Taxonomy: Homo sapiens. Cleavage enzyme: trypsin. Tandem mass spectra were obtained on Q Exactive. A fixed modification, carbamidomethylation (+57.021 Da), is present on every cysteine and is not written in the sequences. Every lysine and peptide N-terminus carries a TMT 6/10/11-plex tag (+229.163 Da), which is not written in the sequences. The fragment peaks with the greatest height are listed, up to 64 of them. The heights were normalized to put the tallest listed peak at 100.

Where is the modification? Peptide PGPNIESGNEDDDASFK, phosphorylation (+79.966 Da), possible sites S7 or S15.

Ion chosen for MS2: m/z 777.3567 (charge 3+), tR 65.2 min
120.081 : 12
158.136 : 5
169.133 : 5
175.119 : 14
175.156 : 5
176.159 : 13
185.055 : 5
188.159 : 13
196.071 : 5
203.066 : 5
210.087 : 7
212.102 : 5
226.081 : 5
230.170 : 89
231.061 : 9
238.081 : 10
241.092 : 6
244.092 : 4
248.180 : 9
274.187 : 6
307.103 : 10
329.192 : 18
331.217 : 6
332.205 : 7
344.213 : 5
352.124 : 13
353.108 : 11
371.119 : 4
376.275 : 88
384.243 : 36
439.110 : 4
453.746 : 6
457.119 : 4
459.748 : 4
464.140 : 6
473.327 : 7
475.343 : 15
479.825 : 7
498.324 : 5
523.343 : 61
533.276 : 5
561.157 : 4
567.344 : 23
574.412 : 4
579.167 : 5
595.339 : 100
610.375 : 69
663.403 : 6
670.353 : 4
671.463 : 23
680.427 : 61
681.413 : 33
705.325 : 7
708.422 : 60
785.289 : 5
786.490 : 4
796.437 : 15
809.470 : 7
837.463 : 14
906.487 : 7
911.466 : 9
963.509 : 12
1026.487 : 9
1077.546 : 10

The evidence from y(3) at 610.375, y(4) at 681.413 and y(5) at 796.437 fits S7 and not S15. PGPNIES(ph)GNEDDDASFK, with S7 as the site.

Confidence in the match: very strong
Fragment ions:
120.081 → immonium F
203.066 → int. DD-CO
212.102 → int. PN
226.081 → int. NE-H2O
230.170 → tag ion
231.061 → int. DD
244.092 → int. NE
332.205 → y(4)-H2O 2+
376.275 → y(1)
384.243 → b(2)
523.343 → y(2)
567.344 → a(4)
595.339 → b(4)
610.375 → y(3)
663.403 → y(4)-H2O
680.427 → a(5)
681.413 → y(4)
708.422 → b(5)
796.437 → y(5)
809.470 → a(6)
837.463 → b(6)
906.487 → b(7)-H3PO4
911.466 → y(6)
963.509 → b(8)-H3PO4
1026.487 → y(7)
1077.546 → b(9)-H3PO4